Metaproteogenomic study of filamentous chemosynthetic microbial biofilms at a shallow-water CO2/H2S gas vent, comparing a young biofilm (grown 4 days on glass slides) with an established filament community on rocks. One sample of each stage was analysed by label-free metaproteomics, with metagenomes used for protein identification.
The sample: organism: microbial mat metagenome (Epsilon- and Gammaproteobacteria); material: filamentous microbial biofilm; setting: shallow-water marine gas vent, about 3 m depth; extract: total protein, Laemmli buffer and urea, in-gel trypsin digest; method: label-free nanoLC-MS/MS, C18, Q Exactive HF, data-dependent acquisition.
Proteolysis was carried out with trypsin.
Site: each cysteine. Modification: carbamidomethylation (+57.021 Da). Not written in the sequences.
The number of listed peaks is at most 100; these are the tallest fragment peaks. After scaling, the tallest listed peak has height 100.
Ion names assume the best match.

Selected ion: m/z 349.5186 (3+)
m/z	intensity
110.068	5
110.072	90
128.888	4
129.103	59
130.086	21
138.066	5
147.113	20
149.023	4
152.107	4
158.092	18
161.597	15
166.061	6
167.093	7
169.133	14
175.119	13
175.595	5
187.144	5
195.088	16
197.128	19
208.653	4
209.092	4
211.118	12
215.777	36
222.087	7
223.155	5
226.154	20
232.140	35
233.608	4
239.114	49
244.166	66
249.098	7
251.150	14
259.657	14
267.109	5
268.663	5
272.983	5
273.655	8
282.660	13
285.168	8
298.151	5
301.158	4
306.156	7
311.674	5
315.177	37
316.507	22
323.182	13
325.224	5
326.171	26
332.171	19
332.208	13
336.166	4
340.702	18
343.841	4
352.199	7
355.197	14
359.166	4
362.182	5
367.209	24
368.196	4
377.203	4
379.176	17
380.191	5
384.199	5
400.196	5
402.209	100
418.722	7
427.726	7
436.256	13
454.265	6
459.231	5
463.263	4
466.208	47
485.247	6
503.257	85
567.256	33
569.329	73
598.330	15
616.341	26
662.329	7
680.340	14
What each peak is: [(175.119, "y1 +R"), (232.140, "y2 +G"), (379.176, "y3 +M[Oxidation]"), (466.208, "y4 +S"), (233.608, "y4++"), (567.256, "y5 +T"), (680.340, "y6 +L"), (367.209, "b3 +KTH"), (158.092, "y1-NH3"), (315.177, "y3-CH4SO"), (402.209, "y4-CH4SO"), (503.257, "y5-CH4SO"), (616.341, "y6-CH4SO"), (662.329, "y6-H2O"), (400.196, "y7-H2O++"), (175.595, "b3-NH3++"), (463.263, "b4-NH3"), (282.660, "b5-NH3++"), (343.841, "precursor-NH3+++"), (352.199, "THL internal"), (110.072, "immonium H")]
What it could be:
- KTHLTSM[Oxidation]GR: 99%
Modified residues: oxidation on M7
Formula: C42H75N15O14S
Precursor error: +0.1 ppm
Intensity explained: 43%
Backbone bonds with an ion: 6 of 8
Neutral mass: 1045.534 Da